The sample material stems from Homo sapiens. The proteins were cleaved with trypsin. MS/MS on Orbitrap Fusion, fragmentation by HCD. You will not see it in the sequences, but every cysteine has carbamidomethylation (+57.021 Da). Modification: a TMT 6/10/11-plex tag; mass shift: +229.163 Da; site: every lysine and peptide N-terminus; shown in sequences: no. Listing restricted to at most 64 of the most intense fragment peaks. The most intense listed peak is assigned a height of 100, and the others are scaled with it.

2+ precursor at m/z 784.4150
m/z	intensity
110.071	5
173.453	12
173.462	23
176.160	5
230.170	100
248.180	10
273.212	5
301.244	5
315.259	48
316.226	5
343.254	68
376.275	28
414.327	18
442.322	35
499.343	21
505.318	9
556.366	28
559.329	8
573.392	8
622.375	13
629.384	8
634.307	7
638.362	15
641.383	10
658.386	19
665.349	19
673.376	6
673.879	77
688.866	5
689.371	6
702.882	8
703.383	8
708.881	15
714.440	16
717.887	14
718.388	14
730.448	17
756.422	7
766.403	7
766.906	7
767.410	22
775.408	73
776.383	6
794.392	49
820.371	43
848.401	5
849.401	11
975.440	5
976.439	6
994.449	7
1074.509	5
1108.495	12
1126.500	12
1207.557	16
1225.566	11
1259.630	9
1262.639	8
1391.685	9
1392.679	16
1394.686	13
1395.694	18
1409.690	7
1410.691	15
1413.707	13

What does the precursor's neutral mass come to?
Using (m/z − 1.00728) × 2, the mass is 1566.815 Da.

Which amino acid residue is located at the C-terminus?
It is lysine (K).

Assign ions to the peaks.
230.170 is whole tag, 315.259 is a1, 343.254 is b1, 376.275 is y1, 414.327 is a2, 442.322 is b2, 499.343 is b3, 505.318 is y2, 556.366 is b4, 665.349 is y3, 756.422 is b5-18, 775.408 is parent-18^2, 776.383 is y4-18, 794.392 is y4, 994.449 is y5-18, 1108.495 is y7-18, 1126.500 is y7, 1207.557 is y8-18, 1225.566 is y8

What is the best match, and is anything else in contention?
IVGGW[+31.9898]ECEK
Reliability: 0.90